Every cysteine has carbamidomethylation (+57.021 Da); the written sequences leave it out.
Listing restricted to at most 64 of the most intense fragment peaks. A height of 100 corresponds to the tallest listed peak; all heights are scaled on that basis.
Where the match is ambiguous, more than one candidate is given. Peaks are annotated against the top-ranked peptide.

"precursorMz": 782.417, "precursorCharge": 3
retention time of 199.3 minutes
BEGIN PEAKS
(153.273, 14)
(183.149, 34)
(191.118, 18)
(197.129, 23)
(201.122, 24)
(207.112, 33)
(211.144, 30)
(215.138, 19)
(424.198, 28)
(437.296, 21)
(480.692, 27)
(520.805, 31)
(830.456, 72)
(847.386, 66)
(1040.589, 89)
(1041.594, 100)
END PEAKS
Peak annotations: y8+ = 830.456 | y10+ +PL = 1040.589 | y10++ = 520.805 | b8+ = 847.386 | a2+ = 207.112 | int. PL-CO = 183.149 | int. LT-H2O = 197.129 | int. PL = 211.144 | int. LT = 215.138 | y10+ 13C = 1041.594
Potential peptides:
* AYGQEAQVILTMPLLEGLDGVK (confidence 60%)
* another sequence or form (confidence 40%)

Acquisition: The sample analysed here came from Pseudomonas aeruginosa PAO1. Experimental condition: material: cells; medium: M9 minimal medium; time: 16 h (mid-log phase). The protein sample was treated with trypsin for digestion. The mass spectrometer used for acquisition was Q Exactive.